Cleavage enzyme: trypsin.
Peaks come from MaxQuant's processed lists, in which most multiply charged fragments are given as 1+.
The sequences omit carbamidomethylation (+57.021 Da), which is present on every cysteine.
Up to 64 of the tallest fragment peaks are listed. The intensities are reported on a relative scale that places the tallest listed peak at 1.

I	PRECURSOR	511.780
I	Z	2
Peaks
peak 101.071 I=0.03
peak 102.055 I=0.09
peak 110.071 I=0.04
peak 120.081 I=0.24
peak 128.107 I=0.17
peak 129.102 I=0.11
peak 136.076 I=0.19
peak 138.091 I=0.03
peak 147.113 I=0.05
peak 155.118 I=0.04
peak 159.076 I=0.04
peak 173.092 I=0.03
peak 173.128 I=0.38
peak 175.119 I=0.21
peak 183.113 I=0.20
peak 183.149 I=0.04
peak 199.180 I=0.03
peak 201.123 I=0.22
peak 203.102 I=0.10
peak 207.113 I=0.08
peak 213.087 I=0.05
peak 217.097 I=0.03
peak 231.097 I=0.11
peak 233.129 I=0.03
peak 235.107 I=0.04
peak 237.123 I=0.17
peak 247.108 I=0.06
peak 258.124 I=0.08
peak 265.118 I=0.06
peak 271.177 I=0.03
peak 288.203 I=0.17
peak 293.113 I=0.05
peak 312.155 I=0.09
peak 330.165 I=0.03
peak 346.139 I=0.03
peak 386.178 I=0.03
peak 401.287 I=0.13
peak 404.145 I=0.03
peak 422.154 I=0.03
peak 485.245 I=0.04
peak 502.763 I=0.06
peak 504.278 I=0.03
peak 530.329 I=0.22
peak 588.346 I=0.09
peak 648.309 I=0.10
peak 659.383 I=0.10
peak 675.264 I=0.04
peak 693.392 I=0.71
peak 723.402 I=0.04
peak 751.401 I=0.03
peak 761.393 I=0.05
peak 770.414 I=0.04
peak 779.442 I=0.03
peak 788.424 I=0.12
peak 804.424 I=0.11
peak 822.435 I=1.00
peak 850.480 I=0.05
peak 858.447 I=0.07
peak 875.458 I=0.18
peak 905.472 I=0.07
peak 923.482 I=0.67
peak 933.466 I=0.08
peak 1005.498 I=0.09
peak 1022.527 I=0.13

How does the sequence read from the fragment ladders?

For precursor m/z 511.780 and charge 2+: neutral mass 1021.545 Da.

y series | from C-terminus | start H2O + H+ (19.018):
y1 175.119: +156.101 = R
y2 288.203: +113.084 = L/I
y3 401.287: +113.084 = L/I
y4 530.329: +129.042 = E
y5 693.392: +163.063 = Y
y6 822.435: +129.043 = E
y7 923.482: +101.047 = T
Delta mass, final y ion to intact peptide (MH+): 99.07 = V

We read the b series from the N-terminus, starting from a proton (1.007):
b2 201.123: +200.116 = a gap, perhaps L/I + S, or T + V
b3 330.165: +129.042 = E

This spectrum was matched to VTEYEIIR, which has a computed mass of 1021.544 Da. The masses do not tell L from I, so that choice is not read from the ladders.

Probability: 99%
Explained peaks: 102.055 imm(E); 136.076 imm(Y); 173.128 a2; 175.119 y1; 183.113 b2-H2O; 201.123 b2; 203.102 int. TE-CO; 213.087 int. TE-H2O; 231.097 int. TE; 265.118 int. EY-CO; 271.177 y2-NH3; 288.203 y2; 293.113 int. EY; 312.155 b3-H2O; 330.165 b3; 401.287 y3; 404.145 int. EYE-H2O; 422.154 int. EYE; 530.329 y4; 693.392 y5; 804.424 y6-H2O; 822.435 y6; 905.472 y7-H2O; 923.482 y7